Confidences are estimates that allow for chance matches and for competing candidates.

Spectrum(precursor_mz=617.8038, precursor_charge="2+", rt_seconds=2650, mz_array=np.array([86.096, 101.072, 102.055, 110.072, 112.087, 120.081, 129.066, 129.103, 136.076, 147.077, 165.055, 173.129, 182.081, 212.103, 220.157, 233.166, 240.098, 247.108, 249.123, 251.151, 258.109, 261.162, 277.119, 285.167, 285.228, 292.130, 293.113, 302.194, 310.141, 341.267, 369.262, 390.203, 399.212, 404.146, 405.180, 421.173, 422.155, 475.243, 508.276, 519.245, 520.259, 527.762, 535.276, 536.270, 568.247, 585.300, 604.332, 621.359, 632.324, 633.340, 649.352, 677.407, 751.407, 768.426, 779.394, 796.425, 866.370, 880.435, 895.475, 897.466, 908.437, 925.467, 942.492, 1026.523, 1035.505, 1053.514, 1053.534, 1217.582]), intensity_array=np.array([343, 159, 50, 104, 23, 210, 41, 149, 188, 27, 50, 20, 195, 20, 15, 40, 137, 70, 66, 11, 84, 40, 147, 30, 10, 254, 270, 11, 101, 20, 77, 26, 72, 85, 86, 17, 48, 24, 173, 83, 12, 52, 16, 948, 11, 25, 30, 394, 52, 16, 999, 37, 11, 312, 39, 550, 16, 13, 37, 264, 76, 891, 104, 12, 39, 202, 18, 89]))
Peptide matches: {"RQNHLFEQY": 0.99}
Monoisotopic mass: 1233.5891 Da
Precursor mass error: +3.2 ppm
Intensity explained: 87%
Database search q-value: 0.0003
Protein's organism: Homo sapiens
Precursor neutral mass: 1233.593 Da
Fragment matches: 86.10: imm L/I, 101.07: imm Q, 102.06: imm E, 110.07: imm H, 112.09: imm R-NH3, 120.08: imm F, 136.08: imm Y, 182.08: y1, 233.17: int(LF-CO), 240.10: int(EQ-H2O), 249.12: int(FE-CO), 251.15: int(HL), 258.11: int(EQ), 261.16: int(LF), 277.12: int(FE), 285.17: b2, 292.13: y2-H2O, 293.11: y2-NH3, 310.14: y2, 390.20: b6-NH3^2+, 399.21: b3, 405.18: int(FEQ), 421.17: y3-H2O, 422.16: y3-NH3, 508.28: a4, 519.25: b4-NH3, 536.27: b4, 568.25: y4-H2O, 621.36: a5, 632.32: b5-NH3, 649.35: b5, 768.43: a6, 779.39: b6-NH3, 796.43: b6, 897.47: a7, 908.44: b7-NH3, 925.47: b7, 1035.51: b8-H2O, 1053.51: b8

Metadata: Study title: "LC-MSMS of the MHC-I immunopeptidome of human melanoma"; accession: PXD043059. organism=Homo sapiens. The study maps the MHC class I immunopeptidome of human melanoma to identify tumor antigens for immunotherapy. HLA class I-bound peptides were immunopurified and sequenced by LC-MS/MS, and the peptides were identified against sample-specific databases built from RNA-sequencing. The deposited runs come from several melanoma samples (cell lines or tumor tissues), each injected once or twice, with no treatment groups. A protease was not used on the sample before the peptides were measured. Mass spectrometer: orbitrap.